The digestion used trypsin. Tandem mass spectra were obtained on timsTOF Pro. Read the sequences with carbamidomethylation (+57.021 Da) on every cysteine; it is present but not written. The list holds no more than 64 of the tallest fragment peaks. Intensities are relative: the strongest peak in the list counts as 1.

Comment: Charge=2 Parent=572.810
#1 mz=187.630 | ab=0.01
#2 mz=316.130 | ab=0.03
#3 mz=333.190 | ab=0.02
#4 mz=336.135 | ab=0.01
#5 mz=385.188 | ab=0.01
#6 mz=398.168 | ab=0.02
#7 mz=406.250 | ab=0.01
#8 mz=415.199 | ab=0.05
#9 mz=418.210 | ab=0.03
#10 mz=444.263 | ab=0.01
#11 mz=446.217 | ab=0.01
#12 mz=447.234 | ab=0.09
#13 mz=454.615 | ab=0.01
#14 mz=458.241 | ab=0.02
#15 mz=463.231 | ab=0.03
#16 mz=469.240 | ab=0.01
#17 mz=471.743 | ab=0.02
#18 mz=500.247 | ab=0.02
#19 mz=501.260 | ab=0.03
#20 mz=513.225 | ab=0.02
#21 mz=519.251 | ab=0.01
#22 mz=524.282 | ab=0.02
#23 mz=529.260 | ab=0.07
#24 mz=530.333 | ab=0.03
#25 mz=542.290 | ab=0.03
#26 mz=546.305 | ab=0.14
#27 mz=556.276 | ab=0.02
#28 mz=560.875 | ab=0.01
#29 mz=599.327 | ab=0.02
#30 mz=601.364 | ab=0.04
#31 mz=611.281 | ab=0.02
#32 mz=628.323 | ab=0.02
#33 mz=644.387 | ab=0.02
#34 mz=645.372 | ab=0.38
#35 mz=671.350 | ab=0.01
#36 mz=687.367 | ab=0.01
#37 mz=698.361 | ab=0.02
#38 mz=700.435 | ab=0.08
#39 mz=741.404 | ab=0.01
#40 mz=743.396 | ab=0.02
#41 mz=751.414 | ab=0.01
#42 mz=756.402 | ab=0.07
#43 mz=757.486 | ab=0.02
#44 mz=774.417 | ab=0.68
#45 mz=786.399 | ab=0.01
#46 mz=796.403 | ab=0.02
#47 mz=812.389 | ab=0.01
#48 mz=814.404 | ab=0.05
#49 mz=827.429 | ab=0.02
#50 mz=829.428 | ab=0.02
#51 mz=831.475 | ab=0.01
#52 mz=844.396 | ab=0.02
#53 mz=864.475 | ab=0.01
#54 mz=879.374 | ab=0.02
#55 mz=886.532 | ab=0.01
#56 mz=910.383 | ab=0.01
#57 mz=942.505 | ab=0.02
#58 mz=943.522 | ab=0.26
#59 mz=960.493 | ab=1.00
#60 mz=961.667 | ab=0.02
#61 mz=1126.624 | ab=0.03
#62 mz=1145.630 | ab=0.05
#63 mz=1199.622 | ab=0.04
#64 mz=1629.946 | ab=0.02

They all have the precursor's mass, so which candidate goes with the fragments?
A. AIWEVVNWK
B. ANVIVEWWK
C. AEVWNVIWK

Option A: AIWEVVNWK. Matching the b and y ions to the spectrum gives 8 for A, 1 for B and 1 for C.

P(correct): 0.99
Matched peaks:
int(WE): 316.13
y2: 333.19
int(WEV): 415.20
y3: 447.23
y7-H2O++: 471.74
b4: 500.25
y4: 546.31
b5: 599.33
y5: 645.37
y6-H2O: 756.40
y6: 774.42
y7: 960.49